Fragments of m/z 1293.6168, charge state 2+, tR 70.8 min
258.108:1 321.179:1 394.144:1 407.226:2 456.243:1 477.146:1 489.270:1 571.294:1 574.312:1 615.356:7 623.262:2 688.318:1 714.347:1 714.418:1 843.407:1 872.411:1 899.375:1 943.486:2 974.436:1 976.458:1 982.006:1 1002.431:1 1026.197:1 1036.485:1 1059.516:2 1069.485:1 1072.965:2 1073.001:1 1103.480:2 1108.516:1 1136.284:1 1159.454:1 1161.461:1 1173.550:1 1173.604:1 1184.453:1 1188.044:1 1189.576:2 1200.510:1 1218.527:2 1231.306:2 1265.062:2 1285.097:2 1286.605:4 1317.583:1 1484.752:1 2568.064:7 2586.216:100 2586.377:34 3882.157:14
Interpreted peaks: parent (2586.216) | y6 (615.356) | y10 (943.486) | b9 (1103.480) | parent-NH3^2+ (1285.097) | b7 (843.407) | y7 (714.418) | b8 (974.436) | y17^2+ (872.411) | y20^2+ (1073.001) | y21^2+ (1108.516) | b10-NH3 (1200.510)
First choice: IEQAQSWMENPTIDDGGVGQAAIR
Conf.: probable, 90%
Calculated mass: 2585.2180 Da | Precursor error: +0.4 ppm | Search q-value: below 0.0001 | Measured neutral mass: 2585.219 Da | Residues whose order the peaks leave open: I1-Q3, Q5-W7, N10-D14, D15-G17, G19-R24

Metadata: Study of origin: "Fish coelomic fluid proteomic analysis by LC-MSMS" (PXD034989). The proteins underwent trypsin digestion. Acquired on timsTOF Pro.